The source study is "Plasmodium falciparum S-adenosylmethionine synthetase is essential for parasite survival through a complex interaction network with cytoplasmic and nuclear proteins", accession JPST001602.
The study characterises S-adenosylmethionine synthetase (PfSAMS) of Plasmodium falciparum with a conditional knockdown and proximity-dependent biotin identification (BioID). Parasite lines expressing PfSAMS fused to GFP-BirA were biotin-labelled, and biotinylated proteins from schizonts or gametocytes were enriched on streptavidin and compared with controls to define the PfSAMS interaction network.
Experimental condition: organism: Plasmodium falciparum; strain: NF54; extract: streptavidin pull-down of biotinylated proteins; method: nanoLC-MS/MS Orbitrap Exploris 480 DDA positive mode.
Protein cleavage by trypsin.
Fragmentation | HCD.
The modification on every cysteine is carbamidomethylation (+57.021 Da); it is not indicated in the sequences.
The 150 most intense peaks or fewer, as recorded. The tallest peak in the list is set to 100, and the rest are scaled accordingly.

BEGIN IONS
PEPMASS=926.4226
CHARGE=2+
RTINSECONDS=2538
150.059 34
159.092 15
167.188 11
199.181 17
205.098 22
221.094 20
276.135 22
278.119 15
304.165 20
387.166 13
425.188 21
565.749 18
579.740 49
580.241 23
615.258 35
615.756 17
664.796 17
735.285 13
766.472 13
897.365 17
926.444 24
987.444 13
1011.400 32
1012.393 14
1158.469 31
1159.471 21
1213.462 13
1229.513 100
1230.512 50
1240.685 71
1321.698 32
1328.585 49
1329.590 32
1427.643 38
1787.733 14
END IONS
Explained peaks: y1 +M 150.059; y2 +A 221.094; y3 +G 278.119; y4 +F 425.188; b8 897.365; b9 +N 1011.400; b10 +F 1158.469; b10^2 579.740; b11 +A 1229.513; b11^2 615.258; b12 +V 1328.585; b12^2 664.796; b13 +V 1427.643; int FG 205.098; int FGA 276.135; int VFG 304.165; b10^2+i 580.241; b11^2+i 615.756; b10+i 1159.471; b11+i 1230.512; b12+i 1329.590
Ranked matches:
1. DVLDHSDDNFAVVFGAM 0.90
Modifications: none; Chemical formula: C81H118N20O28S; Calculated monoisotopic mass: 1850.8145 Da; Intensity explained: 70%; Cleavages seen: 9 of 16; Measured neutral mass: 1850.831 Da; Specificity: one end was not made by the enzyme; Order not fixed by the main ion series: D1-D8